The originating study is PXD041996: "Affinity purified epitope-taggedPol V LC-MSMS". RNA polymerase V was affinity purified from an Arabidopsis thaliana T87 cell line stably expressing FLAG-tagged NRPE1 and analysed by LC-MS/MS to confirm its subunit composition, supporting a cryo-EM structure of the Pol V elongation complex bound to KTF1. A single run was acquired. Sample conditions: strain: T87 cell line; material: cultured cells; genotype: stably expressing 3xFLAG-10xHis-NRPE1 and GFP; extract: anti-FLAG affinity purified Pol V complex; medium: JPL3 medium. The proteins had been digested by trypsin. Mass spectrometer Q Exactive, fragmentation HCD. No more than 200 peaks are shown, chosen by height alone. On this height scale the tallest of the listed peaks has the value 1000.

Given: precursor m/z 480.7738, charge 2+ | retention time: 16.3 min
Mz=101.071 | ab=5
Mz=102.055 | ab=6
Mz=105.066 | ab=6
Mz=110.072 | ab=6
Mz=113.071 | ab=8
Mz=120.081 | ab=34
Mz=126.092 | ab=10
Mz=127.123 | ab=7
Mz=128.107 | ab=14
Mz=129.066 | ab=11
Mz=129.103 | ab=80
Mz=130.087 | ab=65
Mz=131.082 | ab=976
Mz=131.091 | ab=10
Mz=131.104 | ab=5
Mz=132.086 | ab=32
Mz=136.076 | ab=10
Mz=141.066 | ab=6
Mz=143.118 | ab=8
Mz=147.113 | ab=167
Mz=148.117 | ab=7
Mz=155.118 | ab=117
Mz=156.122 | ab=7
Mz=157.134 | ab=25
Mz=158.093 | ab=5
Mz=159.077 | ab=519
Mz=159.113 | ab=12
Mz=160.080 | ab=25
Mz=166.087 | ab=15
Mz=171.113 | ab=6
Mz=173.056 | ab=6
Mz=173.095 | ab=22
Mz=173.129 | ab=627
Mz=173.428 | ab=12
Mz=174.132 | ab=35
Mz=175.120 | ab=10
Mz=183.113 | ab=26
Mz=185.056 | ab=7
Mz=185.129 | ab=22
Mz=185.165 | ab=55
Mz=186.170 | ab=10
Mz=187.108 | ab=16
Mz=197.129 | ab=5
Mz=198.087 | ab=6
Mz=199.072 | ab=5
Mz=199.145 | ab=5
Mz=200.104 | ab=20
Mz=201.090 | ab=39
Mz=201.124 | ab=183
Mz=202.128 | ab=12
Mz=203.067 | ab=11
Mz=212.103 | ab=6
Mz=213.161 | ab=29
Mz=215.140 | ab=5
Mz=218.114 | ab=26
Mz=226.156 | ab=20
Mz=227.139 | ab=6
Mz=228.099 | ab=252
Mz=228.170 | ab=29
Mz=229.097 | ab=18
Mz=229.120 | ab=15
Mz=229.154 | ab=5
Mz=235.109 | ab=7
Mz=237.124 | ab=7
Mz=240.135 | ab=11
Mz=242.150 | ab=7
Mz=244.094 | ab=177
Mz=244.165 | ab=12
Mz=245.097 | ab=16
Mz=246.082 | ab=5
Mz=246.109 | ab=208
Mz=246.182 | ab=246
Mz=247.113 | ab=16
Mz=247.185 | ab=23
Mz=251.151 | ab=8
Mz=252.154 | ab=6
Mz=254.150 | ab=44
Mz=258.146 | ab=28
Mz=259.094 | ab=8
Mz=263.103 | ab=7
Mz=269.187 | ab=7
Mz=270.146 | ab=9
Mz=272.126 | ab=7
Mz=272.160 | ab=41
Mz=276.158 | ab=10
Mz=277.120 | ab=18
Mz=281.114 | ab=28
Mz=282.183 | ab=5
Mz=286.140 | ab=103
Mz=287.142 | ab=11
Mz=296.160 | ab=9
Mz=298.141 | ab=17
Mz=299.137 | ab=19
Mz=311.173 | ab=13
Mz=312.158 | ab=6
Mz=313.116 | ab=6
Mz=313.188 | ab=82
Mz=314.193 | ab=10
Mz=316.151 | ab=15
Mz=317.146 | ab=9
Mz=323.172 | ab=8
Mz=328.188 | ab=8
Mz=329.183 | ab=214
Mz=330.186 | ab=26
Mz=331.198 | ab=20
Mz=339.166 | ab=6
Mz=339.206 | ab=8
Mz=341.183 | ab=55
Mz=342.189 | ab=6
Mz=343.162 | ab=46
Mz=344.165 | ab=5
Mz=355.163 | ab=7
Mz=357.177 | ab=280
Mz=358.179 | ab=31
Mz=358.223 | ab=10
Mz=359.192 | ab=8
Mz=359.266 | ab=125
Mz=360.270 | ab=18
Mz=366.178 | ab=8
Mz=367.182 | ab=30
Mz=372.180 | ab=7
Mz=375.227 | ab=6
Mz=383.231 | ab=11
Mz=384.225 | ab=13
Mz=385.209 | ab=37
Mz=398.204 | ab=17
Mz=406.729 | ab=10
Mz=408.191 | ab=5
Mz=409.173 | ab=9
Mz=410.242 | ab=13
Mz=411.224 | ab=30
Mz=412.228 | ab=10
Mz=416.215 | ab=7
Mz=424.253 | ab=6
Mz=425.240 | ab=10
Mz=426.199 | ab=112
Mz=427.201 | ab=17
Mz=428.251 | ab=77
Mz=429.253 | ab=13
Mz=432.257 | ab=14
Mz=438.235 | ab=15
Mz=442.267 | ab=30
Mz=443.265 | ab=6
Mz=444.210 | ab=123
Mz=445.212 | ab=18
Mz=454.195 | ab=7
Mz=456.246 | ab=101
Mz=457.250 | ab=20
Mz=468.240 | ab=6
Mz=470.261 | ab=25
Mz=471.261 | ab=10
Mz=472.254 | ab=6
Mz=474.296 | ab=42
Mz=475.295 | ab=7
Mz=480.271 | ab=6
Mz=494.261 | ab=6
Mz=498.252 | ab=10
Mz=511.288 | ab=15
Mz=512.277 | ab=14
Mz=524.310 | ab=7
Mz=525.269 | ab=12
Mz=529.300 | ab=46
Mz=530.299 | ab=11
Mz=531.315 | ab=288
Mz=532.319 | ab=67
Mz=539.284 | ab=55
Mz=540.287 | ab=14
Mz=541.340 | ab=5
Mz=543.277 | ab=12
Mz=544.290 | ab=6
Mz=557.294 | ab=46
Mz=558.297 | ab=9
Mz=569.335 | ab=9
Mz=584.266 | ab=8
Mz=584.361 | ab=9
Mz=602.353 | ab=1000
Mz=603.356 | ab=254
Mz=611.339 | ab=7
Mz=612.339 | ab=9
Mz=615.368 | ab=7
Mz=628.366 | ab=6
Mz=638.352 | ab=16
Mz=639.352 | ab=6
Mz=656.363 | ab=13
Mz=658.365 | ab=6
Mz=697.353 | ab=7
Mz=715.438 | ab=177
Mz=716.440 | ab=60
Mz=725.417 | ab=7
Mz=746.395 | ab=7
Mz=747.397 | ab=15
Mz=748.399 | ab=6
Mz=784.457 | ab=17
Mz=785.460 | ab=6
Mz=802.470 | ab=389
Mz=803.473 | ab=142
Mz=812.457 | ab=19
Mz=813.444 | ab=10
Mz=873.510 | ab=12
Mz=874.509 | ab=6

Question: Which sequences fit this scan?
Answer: SASIAGDIVK, confident

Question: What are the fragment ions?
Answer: AG-CO internal = 101.071; AG internal = 129.066; y1-H2O = 129.103; y1-NH3 = 130.087; a2 = 131.082; y1-NH3 iso1 = 131.091; a2 iso1 = 132.086; b2-H2O = 141.066; y1 = 147.113; y1 iso1 = 148.117; IA-CO internal = 157.134; b2 = 159.077; b2 iso1 = 160.080; GD internal = 173.056; SI-CO internal = 173.129; SI-CO internal iso1 = 174.132; SI-H2O internal = 183.113; IA internal = 185.129; IV-CO internal = 185.165; IV-CO internal iso1 = 186.170; SI internal = 201.124; SI internal iso1 = 202.128; IV internal = 213.161; a3 = 218.114; b3-H2O = 228.099; y2-H2O = 228.170; DI internal = 229.120; y2-NH3 = 229.154; IAG internal = 242.150; AGD internal = 244.094; AGD internal iso1 = 245.097; b3 = 246.109; y2 = 246.182; b3 iso1 = 247.113; y2 iso1 = 247.185; ASI-H2O internal = 254.150; ASI internal = 272.160; GDI internal = 286.140; GDI internal iso1 = 287.142; DIV internal = 328.188; SIAG internal = 329.183; SIAG internal iso1 = 330.186; a4 = 331.198; b4-H2O = 341.183; b4-H2O iso1 = 342.189; IAGD internal = 357.177; IAGD internal iso1 = 358.179; y7++ = 358.223; b4 = 359.192; y3 = 359.266; y3 iso1 = 360.270; GDIV internal = 385.209; y9-H2O++ = 428.251; y4 = 474.296; y4 iso1 = 475.295; y5 = 531.315; y5 iso1 = 532.319; b7-H2O = 584.266; y6 = 602.353; y6 iso1 = 603.356; b8-H2O = 697.353; y7 = 715.438; y7 iso1 = 716.440; y8-H2O = 784.457; y8-H2O iso1 = 785.460; y8 = 802.470; y8 iso1 = 803.473; y9 = 873.510; y9 iso1 = 874.509

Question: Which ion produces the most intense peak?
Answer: Ion: y6. m/z: 602.353. Corresponds to the last 6 residues (AGDIVK), charge 1+.